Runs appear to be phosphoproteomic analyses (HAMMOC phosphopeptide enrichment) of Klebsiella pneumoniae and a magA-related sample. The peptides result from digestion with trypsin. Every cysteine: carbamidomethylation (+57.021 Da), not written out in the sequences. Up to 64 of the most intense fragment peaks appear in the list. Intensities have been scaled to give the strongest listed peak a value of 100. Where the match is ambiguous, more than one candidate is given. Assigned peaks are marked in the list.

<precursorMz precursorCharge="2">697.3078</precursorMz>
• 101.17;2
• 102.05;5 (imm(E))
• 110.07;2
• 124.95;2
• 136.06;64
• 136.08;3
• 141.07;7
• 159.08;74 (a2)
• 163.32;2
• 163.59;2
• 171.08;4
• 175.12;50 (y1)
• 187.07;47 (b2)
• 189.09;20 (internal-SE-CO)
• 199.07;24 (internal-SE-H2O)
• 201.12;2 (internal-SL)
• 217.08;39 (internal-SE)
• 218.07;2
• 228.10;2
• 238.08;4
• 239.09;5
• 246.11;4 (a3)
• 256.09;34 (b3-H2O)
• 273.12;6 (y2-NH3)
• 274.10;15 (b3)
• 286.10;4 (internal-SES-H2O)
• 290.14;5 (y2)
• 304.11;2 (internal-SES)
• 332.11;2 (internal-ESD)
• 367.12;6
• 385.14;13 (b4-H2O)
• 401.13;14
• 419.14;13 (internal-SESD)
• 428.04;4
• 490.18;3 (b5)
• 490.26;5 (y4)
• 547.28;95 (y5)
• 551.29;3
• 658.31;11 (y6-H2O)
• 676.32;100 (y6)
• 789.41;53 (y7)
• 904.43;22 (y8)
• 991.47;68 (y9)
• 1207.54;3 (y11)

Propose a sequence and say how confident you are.
DASESDIEGSLDR (very strong, 99%)